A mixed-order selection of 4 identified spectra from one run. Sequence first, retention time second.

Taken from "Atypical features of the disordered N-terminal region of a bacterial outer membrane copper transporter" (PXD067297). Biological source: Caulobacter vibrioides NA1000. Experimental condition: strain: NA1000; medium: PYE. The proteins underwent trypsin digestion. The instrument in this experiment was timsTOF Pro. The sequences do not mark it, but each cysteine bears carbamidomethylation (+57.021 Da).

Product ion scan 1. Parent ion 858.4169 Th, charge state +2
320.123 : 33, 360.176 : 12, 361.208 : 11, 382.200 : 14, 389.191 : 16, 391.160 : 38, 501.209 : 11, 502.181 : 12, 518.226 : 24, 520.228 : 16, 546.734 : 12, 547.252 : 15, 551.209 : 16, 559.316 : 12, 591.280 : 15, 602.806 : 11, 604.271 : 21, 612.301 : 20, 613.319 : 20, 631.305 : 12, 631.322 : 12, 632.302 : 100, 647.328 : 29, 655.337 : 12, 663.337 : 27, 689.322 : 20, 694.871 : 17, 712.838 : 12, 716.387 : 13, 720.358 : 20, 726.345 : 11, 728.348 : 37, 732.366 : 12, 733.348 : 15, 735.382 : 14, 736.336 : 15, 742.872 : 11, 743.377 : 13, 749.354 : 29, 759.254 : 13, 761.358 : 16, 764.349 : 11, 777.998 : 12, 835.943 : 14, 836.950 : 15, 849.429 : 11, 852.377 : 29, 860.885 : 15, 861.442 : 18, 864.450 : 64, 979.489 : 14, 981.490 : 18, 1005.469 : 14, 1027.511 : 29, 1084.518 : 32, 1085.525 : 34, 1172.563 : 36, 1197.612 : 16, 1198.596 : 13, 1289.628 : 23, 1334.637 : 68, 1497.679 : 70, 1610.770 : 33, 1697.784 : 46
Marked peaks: 382.200 y(3) | 864.450 y(7) | 1027.511 y(8) | 1084.518 y(9) | 1197.612 y(10) | 663.337 y(11)(2+) | 320.123 b(3) | 391.160 b(4) | 632.302 b(6) | 689.322 b(7) | 852.377 b(8) | 1334.637 b(12) | 1497.679 b(13) | 749.354 b(13)(2+) | 1610.770 b(14) | 501.209 b(5)-H2O | 849.429 p-H2O(2+) | 518.226 internal PEQY | 631.305 internal PEQYL | 1085.525 y(9) isotope
Peptide call: GFDAQLGYKPEQYLS
ID confidence: confident, 99%
Close rivals: -
Recorded at 38.7 min

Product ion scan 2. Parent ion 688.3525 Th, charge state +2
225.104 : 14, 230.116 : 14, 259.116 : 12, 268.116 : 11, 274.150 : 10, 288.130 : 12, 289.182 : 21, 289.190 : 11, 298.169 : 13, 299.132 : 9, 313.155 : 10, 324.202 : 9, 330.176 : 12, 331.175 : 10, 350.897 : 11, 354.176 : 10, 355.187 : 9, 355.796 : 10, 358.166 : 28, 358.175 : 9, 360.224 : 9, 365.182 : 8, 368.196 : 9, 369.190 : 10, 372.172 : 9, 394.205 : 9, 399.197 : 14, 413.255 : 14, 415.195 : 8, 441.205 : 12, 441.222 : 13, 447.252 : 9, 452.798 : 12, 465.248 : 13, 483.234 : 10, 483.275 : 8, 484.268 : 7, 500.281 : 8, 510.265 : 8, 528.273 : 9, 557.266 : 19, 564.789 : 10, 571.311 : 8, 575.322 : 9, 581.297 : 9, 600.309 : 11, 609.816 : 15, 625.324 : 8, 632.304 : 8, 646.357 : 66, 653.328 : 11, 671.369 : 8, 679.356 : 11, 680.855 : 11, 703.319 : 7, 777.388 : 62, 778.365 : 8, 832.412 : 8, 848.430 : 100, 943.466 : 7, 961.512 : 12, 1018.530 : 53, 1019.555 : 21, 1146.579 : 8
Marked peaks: 289.190 y(3) | 360.224 y(4) | 447.252 y(5) | 575.322 y(6) | 646.357 y(7) | 777.388 y(8) | 848.430 y(9) | 961.512 y(10) | 1018.530 y(11) | 1146.579 y(13) | 230.116 b(3) | 358.175 b(5) | 415.195 b(6) | 528.273 b(7) | 564.789 y(13)-H2O(2+) | 600.309 y(14)-H2O(2+) | 510.265 b(7)-H2O | 581.297 b(8)-H2O | 330.176 a(5) | 500.281 a(7) | 679.356 p-H2O(2+)
Peptide call: SAAGAGLAMAQSAAAK
ID confidence: confident, 99%
Close rivals: -
Recorded at 26.2 min

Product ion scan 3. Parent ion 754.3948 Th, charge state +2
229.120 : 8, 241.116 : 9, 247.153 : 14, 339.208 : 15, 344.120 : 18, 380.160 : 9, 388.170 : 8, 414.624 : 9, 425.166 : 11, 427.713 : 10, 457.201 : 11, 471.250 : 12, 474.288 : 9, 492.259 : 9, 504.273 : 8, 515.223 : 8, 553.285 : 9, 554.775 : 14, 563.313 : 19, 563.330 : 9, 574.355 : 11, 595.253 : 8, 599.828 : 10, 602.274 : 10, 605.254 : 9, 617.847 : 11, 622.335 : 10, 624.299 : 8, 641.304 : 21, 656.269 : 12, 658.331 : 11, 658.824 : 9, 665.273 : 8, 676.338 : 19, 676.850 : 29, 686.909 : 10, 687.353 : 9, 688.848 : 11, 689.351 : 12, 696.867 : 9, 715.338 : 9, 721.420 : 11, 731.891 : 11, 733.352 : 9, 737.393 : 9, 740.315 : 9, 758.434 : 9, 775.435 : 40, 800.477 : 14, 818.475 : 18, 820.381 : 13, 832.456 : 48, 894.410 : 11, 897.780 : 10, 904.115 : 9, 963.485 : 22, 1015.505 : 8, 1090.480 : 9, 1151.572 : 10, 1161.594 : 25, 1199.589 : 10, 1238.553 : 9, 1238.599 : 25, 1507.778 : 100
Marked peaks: 474.288 y(4) | 775.435 y(7) | 832.456 y(8) | 963.485 y(9) | 1151.572 y(11) | 1238.599 y(12) | 676.338 b(7) | 733.352 b(8) | 688.848 b(14)(2+) | 229.120 y(2)-H2O | 339.208 b(4)-H2O | 658.331 b(7)-H2O | 715.338 b(8)-H2O | 622.335 b(13)-H2O(2+) | 1507.778 p | 689.351 b(14)(2+) isotope
Peptide call: VGLSSTMGPGFKVDI
ID confidence: confident, 99%
Close rivals: -
Recorded at 46.4 min

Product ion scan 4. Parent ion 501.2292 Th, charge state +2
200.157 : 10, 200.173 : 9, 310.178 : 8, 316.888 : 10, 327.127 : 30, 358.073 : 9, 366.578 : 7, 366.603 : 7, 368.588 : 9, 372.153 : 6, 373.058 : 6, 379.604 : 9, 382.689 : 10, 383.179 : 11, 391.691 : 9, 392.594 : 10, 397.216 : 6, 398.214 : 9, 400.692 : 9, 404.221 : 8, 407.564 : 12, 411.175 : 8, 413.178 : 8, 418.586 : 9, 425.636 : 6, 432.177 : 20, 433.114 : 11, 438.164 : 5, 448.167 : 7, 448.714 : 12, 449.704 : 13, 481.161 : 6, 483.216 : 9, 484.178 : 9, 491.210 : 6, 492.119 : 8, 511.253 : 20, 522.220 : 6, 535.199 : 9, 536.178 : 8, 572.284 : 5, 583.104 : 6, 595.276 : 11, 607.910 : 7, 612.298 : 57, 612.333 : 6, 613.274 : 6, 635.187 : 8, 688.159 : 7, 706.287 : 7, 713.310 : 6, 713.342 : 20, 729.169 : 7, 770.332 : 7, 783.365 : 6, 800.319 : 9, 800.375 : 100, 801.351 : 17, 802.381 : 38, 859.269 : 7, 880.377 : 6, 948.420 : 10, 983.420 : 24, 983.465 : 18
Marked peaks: 310.178 y(2) | 397.216 y(3) | 511.253 y(4) | 612.298 y(5) | 713.342 y(6) | 800.375 y(7) | 400.692 y(7)(2+) | 491.210 b(5) | 595.276 y(5)-NH3 | 783.365 y(7)-NH3 | 391.691 y(7)-H2O(2+) | 448.714 y(8)-H2O(2+) | 372.153 b(4)-H2O
Peptide call: SNSTTNSYK
ID confidence: confident, 99%
Close rivals: -
Recorded at 0.6 min